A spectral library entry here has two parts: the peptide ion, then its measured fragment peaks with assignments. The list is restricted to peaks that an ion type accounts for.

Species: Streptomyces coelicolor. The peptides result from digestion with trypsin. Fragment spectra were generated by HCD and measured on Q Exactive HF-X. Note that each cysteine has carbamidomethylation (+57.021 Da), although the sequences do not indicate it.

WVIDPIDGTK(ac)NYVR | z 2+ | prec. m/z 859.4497
126.09	24	imm. K(ac)-NH3
136.08	28	imm. Y
143.12	5	imm. K(ac)
159.09	26	imm. W
175.12	20	y1
183.15	16	internal-PI-CO
201.12	24	internal-ID-CO
211.14	7	internal-PI
213.09	4	internal-DP
229.12	15	internal-ID
258.16	100	a2
286.15	65	b2
326.17	11	internal-IDP
514.26	7	b4
602.82	15	y10++
721.41	6	y5
879.47	37	y7
994.49	23	y8
1107.58	7	y9
1204.63	66	y10
1319.65	19	y11
1432.75	12	y12
Chance of being right: 99%